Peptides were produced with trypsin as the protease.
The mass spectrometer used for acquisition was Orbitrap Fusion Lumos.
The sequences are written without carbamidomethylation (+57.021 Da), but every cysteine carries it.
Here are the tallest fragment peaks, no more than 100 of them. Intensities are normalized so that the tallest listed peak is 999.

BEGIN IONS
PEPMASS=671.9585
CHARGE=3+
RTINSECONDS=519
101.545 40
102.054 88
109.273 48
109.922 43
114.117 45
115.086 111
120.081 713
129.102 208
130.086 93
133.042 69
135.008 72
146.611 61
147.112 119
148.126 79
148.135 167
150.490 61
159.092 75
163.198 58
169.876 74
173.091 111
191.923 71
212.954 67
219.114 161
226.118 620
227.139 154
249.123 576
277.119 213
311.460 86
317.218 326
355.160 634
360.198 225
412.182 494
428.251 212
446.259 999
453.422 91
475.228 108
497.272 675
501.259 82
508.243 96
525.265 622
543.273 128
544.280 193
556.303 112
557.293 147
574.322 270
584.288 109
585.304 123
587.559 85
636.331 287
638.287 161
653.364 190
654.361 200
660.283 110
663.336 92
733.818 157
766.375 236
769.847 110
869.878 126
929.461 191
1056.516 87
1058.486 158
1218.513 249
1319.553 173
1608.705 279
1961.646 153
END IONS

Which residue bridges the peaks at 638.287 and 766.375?
A difference of 128.088 is observed; it matches lysine (K), residue mass 128.095.

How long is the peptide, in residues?
Length: 16 residues.

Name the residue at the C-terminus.
R = arginine.

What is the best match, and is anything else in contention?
{"FEEAAFTCEYKYDGQR": "99%"}

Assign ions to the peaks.
102.05 (imm. E), 120.08 (imm. F), 133.04 (imm. C(cam)), 249.12 (a2), 277.12 (b2), 360.20 (y3), 475.23 (y4), 638.29 (y5), 660.28 (y10(2+)), 733.82 (y11(2+)), 766.38 (y6), 1058.49 (y8), 1218.51 (y9), 1319.55 (y10), 1608.71 (y13)

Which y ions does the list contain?
y3, y4, y5, y6, y8, y9, y10, y11 and y13.

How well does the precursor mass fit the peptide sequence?
theoretical_mz=671.9598; error=-1.9 ppm.

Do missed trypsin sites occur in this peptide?
1 found, after K11.

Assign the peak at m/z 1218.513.
m/z 1218.513 corresponds to y9, i.e. the last 9 residues (CEYKYDGQR), charge 1+.